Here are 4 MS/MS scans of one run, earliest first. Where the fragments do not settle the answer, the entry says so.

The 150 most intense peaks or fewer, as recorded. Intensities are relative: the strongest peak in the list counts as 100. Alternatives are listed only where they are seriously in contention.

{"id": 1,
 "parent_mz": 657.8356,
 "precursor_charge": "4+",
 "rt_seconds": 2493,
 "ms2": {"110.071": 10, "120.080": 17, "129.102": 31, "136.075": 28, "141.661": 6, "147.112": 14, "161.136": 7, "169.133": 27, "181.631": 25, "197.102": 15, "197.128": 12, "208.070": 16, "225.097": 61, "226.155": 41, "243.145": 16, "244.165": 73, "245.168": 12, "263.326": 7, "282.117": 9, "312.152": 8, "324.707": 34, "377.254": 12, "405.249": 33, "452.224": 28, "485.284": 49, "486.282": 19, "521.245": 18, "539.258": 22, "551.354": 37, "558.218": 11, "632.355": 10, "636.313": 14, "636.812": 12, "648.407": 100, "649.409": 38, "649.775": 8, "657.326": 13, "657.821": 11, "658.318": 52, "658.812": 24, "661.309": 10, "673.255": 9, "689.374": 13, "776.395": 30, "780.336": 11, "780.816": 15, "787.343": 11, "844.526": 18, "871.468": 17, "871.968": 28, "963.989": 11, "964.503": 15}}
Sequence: SHGGLSYGQN[Deamidated]GSHFEPKPVPPPIPK
Match probability: 0.90
Monoisotopic mass: 2627.3132 Da
Observed mass: 2627.313 Da
Order not fixed by the main ion series: S1-H2, G4-L5, Y7-Q9, N10-K17, P18-V19, P21-I23
Peak identities:
110.071 imm(H)
120.080 imm(F)
129.102 y_1-H2O
136.075 imm(Y)
147.112 y_1
169.133 int. PV-CO
197.102 a_2
197.128 int. PV
225.097 b_2
226.155 y_2-H2O
244.165 y_2
245.168 y_2 13C
282.117 b_3
324.707 y_6++
405.249 int. PPPI
452.224 b_5
521.245 b_6-H2O
539.258 b_6
551.354 y_5
648.407 y_6
649.409 y_6 13C
844.526 y_8
871.468 y_16++
871.968 y_16++ 13C

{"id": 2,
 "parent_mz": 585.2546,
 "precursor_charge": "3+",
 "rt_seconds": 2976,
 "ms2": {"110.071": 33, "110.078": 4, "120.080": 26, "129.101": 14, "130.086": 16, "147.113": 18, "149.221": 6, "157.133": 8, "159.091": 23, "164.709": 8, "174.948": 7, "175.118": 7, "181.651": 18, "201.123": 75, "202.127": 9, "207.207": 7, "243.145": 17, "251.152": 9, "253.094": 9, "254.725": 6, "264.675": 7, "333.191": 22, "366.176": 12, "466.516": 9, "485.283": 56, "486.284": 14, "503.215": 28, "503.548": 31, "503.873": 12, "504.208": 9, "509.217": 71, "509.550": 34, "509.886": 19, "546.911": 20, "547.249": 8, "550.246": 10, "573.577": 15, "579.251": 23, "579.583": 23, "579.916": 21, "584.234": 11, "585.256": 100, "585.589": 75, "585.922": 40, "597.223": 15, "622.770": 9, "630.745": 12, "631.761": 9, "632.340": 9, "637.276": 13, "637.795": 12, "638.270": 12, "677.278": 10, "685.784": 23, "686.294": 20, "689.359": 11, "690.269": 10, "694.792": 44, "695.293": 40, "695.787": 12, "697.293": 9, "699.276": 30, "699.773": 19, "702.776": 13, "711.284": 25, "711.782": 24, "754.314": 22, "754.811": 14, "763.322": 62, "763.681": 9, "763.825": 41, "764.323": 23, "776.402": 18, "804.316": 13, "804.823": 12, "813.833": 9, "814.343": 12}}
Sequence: DLHDAIASGNYPEWK plus a calcium ion in place of two protons (+37.947 Da), site not determined
Match probability: 0.40
Observed mass: 1752.742 Da
Peak identities:
110.071 imm(H)
129.101 y_1-H2O
130.086 y_1-NH3
147.113 y_1
159.091 imm(W)
201.123 a_2
202.127 a_2 13C
251.152 int. LH
253.094 int. HD
333.191 y_2
366.176 b_3
509.217 y_13+++
509.550 y_13+++ 13C
509.886 y_13+++ 13C2
546.911 y_14+++
547.249 y_14+++ 13C
579.251 parent-H2O+++
579.583 parent-H2O+++ 13C
579.916 parent-H2O+++ 13C2
585.256 parent+++
585.589 parent+++ 13C
585.922 parent+++ 13C2
637.276 y_11++
685.784 y_12-H2O++
694.792 y_12++
695.293 y_12++ 13C
702.776 b_13-NH3++
711.284 b_13++
711.782 b_13++ 13C
754.314 y_13-H2O++
754.811 y_13-H2O++ 13C
763.322 y_13++
763.825 y_13++ 13C
764.323 y_13++ 13C2
804.316 b_14++
804.823 b_14++ 13C

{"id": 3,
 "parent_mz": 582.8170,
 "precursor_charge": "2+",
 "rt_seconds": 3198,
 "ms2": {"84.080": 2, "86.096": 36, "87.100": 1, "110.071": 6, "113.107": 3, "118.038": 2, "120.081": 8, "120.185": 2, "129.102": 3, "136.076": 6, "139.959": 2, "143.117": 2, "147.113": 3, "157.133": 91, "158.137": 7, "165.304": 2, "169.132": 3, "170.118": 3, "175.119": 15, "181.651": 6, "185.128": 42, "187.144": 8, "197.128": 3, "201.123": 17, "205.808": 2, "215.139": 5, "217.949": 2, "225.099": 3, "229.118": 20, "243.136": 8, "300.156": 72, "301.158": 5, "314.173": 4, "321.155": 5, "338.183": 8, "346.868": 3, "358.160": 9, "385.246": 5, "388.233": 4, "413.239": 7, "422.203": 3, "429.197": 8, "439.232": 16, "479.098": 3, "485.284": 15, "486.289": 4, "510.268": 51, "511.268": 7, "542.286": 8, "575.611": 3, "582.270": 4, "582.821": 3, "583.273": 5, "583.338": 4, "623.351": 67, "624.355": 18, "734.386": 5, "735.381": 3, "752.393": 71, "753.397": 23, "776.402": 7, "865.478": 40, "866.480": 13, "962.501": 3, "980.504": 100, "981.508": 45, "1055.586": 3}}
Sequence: ALDLEIATYR
Match probability: 0.75
Other possibilities: ALDIEIATYR (prob. 0.20)
Observed mass: 1163.619 Da
Peak identities for the leading candidate:
86.096 imm(L/I)
87.100 imm(L/I) 13C
136.076 imm(Y)
157.133 a_2
158.137 a_2 13C
175.119 y_1
185.128 b_2
201.123 int. LD-CO
215.139 int. LE-CO
229.118 int. LD
243.136 int. LE
300.156 b_3
301.158 b_3 13C
314.173 int. EIA
321.155 y_2-NH3
338.183 y_2
358.160 int. DLE
385.246 a_4
413.239 b_4
422.203 y_3-NH3
439.232 y_3
510.268 y_4
511.268 y_4 13C
542.286 b_5
582.821 parent++
623.351 y_5
624.355 y_5 13C
734.386 y_6-H2O
752.393 y_6
753.397 y_6 13C
865.478 y_7
866.480 y_7 13C
962.501 y_8-H2O
980.504 y_8
981.508 y_8 13C

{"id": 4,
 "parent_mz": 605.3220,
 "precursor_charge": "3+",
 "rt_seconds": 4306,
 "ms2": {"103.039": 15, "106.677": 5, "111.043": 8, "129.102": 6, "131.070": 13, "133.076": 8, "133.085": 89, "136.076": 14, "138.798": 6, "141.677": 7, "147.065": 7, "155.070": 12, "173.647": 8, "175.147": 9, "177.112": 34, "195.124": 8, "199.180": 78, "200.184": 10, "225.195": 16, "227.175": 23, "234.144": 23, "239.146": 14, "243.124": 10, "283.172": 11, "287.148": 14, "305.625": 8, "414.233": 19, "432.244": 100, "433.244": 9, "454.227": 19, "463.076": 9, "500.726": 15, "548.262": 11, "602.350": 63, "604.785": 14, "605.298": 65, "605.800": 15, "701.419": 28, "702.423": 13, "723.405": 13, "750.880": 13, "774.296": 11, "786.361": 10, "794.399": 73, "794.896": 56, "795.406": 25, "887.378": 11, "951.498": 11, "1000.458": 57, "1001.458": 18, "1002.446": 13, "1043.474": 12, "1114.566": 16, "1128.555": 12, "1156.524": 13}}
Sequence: LLSSGELYDIVGIPTSK + a sodium ion in place of a proton (+21.982 Da) (site open)
Match probability: 0.90
Observed mass: 1812.944 Da
Peak identities:
129.102 y_1-H2O
136.076 imm(Y)
199.180 a_2
200.184 a_2 13C
227.175 b_2
234.144 y_2
414.233 y_4-H2O
432.244 y_4
433.244 y_4 13C
602.350 y_6
701.419 y_7
702.423 y_7 13C
750.880 y_14++
794.399 y_15++
794.896 y_15++ 13C
1000.458 b_9
1001.458 b_9 13C
1114.566 y_10

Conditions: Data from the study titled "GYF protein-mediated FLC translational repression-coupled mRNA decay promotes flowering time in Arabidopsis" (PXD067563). Source species: Arabidopsis thaliana. Conditions of this sample: material: seedlings; time: 1 week old; genotype: wild type; treatment: GFP-Trap pull-down; extract: GFP-Trap immunoprecipitate, on-bead digest. The protein sample was treated with trypsin for digestion. Fragmentation by HCD; spectra measured on Orbitrap Eclipse.